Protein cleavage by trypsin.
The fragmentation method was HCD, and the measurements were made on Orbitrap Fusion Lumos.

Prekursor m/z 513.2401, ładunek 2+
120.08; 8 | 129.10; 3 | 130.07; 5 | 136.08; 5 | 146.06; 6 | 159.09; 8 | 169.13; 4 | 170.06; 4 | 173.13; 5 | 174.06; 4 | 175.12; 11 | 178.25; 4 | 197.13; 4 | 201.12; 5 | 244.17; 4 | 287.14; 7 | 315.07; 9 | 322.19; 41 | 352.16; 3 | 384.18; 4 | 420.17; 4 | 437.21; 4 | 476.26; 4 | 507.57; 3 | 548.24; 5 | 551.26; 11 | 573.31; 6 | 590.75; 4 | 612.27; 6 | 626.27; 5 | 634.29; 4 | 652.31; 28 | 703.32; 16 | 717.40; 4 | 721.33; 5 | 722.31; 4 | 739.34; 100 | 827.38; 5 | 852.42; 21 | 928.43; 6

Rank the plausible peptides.
[Acetyl]-MISTNDFR, very strong

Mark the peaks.
120.08  immonium F
146.06  a1
173.13  internal IS-CO
174.06  b1
175.12  y1
201.12  internal IS
287.14  b2
322.19  y2
437.21  y3
551.26  y4
652.31  y5
721.33  y6-H2O
722.31  y6-NH3
739.34  y6
852.42  y7

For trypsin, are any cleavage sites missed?
It has none.

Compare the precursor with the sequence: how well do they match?
Referenced to the computed m/z of 513.2397, the error is +0.8 ppm.

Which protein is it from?
Elongation factor P (efp, Q2RI92), residues 1 to 8.

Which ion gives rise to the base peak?
The signal at m/z 739.34 corresponds to y6, namely the last 6 residues (STNDFR), charge 1+.